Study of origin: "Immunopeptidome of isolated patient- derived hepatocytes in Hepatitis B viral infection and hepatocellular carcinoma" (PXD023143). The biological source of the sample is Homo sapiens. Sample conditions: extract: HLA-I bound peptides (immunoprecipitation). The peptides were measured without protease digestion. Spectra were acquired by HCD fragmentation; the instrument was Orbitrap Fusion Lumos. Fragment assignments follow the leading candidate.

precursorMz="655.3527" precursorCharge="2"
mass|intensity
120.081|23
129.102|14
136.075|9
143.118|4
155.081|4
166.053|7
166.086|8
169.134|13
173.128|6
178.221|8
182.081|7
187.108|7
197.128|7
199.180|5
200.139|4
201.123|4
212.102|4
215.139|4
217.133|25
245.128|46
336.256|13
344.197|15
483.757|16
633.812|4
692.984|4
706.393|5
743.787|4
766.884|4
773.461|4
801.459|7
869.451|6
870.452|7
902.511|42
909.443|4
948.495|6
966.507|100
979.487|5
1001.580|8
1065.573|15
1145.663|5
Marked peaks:
166.053: y1+
706.393: y6+
869.451: y7+
966.507: y8+
483.757: y8++
1065.573: y9+
245.128: b2+
344.197: b3+
215.139: y2-CH4SO+
902.511: y8-CH4SO+
948.495: y8-H2O+
1001.580: y9-CH4SO+
217.133: a2+
169.134: internal PV-CO
197.128: internal PV
120.081: immonium F
136.075: immonium Y
Top candidate: FPVPYSRALIM[Oxidation] (very likely, 95%)
Modified residues: oxidation on M11
Intensity explained: 72%
Cleavages seen: 5 of 10
Neutral mass: 1308.691 Da
Residues the ladder does not order: F1-P2, S6-I10